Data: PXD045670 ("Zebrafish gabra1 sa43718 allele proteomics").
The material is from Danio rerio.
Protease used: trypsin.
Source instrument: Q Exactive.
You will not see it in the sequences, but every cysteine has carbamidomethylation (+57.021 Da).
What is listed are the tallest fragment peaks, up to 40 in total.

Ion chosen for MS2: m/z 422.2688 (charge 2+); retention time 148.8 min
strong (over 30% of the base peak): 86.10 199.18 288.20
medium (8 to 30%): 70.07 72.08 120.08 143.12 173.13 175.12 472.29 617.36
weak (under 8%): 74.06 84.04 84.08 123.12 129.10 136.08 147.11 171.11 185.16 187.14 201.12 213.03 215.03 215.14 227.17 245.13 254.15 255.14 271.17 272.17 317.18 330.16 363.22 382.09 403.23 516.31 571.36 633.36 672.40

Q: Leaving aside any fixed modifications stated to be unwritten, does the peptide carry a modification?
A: Modifications to report: none.

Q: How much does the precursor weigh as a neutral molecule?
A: Applying (m/z − 1.00728) × 2 yields 842.523 Da.

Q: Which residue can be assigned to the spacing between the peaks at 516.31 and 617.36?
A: Between the peaks lies a gap of 101.05, matching threonine (T), for which the residue mass is 101.05.

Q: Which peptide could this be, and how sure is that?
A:
* LITLDIR (0.90)
* IILTDLR (0.05)
Another sequence also explains some of the peaks.

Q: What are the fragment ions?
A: 86.10 imm(L/I), 288.20 y2, 199.18 a2, 617.36 y5, 175.12 y1, 227.17 b2, 403.23 y3, 187.14 IT-CO internal, 330.16 TLD internal, 516.31 y4, 215.14 IT internal, 74.06 imm(T), 271.17 y2-NH3

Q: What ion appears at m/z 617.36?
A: Ion: y5. m/z: 617.36. Corresponds to the last 5 residues (TLDIR), charge 1+.

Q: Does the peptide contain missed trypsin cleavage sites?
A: It has none.